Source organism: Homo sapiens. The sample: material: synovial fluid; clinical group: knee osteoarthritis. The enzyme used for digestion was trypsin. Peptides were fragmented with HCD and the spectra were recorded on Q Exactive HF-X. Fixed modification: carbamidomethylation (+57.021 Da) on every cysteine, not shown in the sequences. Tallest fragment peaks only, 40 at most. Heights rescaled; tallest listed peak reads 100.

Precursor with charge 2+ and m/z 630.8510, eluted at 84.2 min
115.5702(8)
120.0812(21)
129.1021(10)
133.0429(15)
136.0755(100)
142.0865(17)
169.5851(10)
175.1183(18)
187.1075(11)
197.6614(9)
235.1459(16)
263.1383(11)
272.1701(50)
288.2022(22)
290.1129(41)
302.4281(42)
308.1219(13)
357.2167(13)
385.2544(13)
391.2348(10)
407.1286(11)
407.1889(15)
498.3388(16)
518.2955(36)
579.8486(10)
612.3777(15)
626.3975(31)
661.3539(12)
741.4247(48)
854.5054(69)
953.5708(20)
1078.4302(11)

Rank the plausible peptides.
GSYVLDQILPR
Estimated confidence: very strong

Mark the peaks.
136.0755 immonium Y, 854.5054 y7, 272.1701 y2, 741.4247 y6, 290.1129 b3-H2O, 626.3975 y5, 953.5708 y8, 175.1183 y1, 498.3388 y4, 407.1889 b4, 385.2544 y3, 308.1219 b3, 263.1383 internal-YV

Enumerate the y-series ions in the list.
y1, y2, y3, y4, y5, y6, y7 and y8.

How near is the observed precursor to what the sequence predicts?
Theoretical m/z = 630.8510, thus error = 0.0 ppm.

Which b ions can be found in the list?
b3 and b4.